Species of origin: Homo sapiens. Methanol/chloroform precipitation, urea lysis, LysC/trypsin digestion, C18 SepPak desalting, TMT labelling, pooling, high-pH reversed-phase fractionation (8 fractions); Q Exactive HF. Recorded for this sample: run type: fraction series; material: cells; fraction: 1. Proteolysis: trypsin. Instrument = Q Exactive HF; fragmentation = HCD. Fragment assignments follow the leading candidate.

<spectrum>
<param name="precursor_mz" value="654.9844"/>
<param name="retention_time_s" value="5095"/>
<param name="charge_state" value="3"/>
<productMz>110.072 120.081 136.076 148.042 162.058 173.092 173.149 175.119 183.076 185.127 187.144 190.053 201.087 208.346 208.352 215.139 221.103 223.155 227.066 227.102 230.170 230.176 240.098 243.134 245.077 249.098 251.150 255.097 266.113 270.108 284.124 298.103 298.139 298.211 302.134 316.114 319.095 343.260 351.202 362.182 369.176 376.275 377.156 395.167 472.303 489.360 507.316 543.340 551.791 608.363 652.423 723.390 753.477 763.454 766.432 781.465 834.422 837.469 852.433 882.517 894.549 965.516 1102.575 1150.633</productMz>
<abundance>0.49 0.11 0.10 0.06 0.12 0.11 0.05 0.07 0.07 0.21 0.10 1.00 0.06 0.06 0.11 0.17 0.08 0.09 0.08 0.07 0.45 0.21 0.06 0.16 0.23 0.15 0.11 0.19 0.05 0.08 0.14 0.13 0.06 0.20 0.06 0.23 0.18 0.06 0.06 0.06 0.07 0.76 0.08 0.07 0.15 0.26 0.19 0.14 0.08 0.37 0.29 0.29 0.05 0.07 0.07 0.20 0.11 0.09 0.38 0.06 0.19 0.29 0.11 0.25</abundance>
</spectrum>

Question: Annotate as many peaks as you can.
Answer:
| m/z | ion |
|---|---|
| 376.275 | y(1) +K(+229.16) |
| 507.316 | y(2) +M |
| 608.363 | y(3) +T |
| 723.390 | y(4) +D |
| 852.433 | y(5) +E |
| 965.516 | y(6) +L |
| 1102.575 | y(7) +H |
| 551.791 | y(7) 2+ |
| 190.053 | b(1) +(+42.01)-M(+15.99) |
| 319.095 | b(2) +E |
| 834.422 | y(5)-H2O |
| 255.097 | b(2)-CH4SO |
| 162.058 | a(1) |
| 173.092 | internal-AT |
| 183.076 | internal-EA-H2O |
| 187.144 | internal-TL-CO |
| 201.087 | internal-EA |
| 215.139 | internal-TL |
| 223.155 | internal-HL-CO |
| 227.066 | internal-ED-H2O |
| 243.134 | internal-LE |
| 245.077 | internal-ED |
| 251.150 | internal-HL |
| 284.124 | internal-EAT-H2O |
| 302.134 | internal-EAT |
| 377.156 | internal-EQH-H2O |
| 395.167 | internal-EQH |
| 110.072 | H immonium |
| 230.170 | cleaved tag |

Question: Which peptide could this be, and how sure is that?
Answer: (+42.01)-M(+15.99)EATLEQHLEDTMK(+229.16) [0.99]

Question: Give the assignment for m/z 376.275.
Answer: m/z 376.275: y(1), the last residue (K), charge 1+.